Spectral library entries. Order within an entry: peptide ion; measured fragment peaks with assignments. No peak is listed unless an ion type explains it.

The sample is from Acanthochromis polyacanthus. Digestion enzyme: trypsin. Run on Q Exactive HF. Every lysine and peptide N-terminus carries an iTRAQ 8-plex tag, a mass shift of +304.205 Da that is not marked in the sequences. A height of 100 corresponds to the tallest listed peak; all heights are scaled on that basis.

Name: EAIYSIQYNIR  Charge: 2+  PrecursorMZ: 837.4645
112.087 : 6 [imm(R-NH3)]
136.076 : 19 [imm(Y)]
158.093 : 8 [y1-NH3]
175.119 : 71 [y1]
288.203 : 19 [y2]
305.211 : 26 [cleaved tag]
406.258 : 10 [a1]
434.254 : 100 [b1]
477.296 : 7 [a2]
505.291 : 49 [b2]
590.385 : 8 [a3]
618.376 : 27 [b3]
781.438 : 12 [b4]
893.487 : 17 [y7]
1056.549 : 35 [y8]
1169.636 : 19 [y9]
1240.681 : 38 [y10]
1368.723 : 10 [b9-H2O]
Confidence: secure

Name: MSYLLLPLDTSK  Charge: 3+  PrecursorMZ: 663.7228
104.053 : 13 [imm(M)]
136.076 : 66 [imm(Y)]
305.210 : 41 [cleaved tag]
326.170 : 21 [int(PLD)]
436.247 : 15 [b1]
451.315 : 100 [y1]
523.283 : 13 [b2]
538.346 : 22 [y2]
639.395 : 24 [y3]
668.334 : 10 [b3-H2O]
686.345 : 39 [b3]
754.426 : 28 [y4]
799.429 : 67 [b4]
867.498 : 10 [y5]
912.513 : 48 [b5]
964.561 : 26 [y6]
1025.593 : 11 [b6]
Confidence: secure

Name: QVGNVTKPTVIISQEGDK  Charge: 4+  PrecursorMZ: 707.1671
101.072 : 21 [imm(Q)]
102.055 : 11 [imm(E)]
280.165 : 29 [int(PTV-H2O)]
298.176 : 24 [int(PTV)]
305.210 : 35 [cleaved tag]
345.141 : 10 [int(SQE)]
411.261 : 17 [int(PTVI)]
433.269 : 47 [b1]
451.315 : 74 [y1]
504.339 : 4 [a2]
532.336 : 18 [b2]
566.343 : 18 [y2]
589.359 : 10 [b3]
623.364 : 100 [y3]
668.411 : 29 [b7^2]
703.403 : 29 [b4]
734.398 : 12 [y4-H2O]
752.407 : 37 [y4]
758.456 : 4 [b9-H2O^2]
802.471 : 16 [b5]
816.993 : 5 [b10^2]
863.442 : 14 [y5-NH3]
873.535 : 8 [b11^2]
967.499 : 23 [y6]
Confidence: secure

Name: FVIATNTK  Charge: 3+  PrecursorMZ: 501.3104
145.098 : 5 [int(AT-CO)]
155.081 : 5 [int(AT-H2O)]
157.133 : 4 [int(IA-CO)]
173.092 : 6 [int(AT)]
185.128 : 3 [int(IA)]
216.098 : 8 [int(TN)]
305.210 : 21 [cleaved tag]
424.284 : 7 [a1]
451.318 : 41 [y1]
452.277 : 76 [b1]
523.352 : 15 [a2]
534.349 : 2 [y2-H2O]
551.348 : 100 [b2]
636.438 : 2 [a3]
648.396 : 5 [y3-H2O]
649.381 : 9 [y3-NH3]
664.431 : 35 [b3]
666.411 : 14 [y3]
735.470 : 13 [b4]
749.440 : 2 [y4-H2O]
750.434 : 4 [y4-NH3]
767.454 : 5 [y4]
820.486 : 2 [y5-H2O]
821.466 : 5 [y5-NH3]
838.492 : 2 [y5]
Confidence: secure

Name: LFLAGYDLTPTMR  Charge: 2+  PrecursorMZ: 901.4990
112.087 : 4 [imm(R-NH3)]
136.076 : 4 [imm(Y)]
175.119 : 55 [y1]
390.298 : 20 [a1]
418.295 : 100 [b1]
487.231 : 14 [y4-NH3]
504.260 : 20 [y4]
537.369 : 15 [a2]
565.362 : 41 [b2]
605.307 : 6 [y5]
650.456 : 6 [a3]
678.450 : 24 [b3]
718.394 : 49 [y6]
749.484 : 6 [b4]
969.562 : 4 [b6]
1053.504 : 27 [y9]
1084.585 : 11 [b7]
1124.545 : 29 [y10]
1237.615 : 25 [y11]
1384.702 : 38 [y12]
Confidence: probable